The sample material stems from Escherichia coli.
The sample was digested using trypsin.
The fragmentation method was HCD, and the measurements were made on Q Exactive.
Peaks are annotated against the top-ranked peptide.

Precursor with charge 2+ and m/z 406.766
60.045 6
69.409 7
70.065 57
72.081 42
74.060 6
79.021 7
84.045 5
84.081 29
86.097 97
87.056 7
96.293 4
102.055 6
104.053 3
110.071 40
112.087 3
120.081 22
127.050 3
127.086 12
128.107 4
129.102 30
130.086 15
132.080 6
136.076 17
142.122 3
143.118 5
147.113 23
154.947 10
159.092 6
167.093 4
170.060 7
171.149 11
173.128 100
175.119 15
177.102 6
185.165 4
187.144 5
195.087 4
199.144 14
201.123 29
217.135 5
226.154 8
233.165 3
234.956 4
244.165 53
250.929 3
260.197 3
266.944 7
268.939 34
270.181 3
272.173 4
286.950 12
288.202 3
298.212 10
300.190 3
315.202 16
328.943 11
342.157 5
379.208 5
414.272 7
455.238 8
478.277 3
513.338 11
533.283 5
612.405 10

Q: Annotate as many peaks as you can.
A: a1 (60.045); immonium P (70.065); immonium V (72.081); immonium K-NH3 (84.081); immonium L/I (86.097); y1-H2O (129.102); y1-NH3 (130.086); y1 (147.113); internal VV-CO (171.149); a2 (173.128); internal VV (199.144); b2 (201.123); y2-H2O (226.154); y2 (244.165); internal VVA (270.181); internal VVV (298.212); b3 (300.190); y3 (315.202); y4 (414.272); y5 (513.338); y6 (612.405)

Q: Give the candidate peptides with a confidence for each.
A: SLVVVAPK - 99%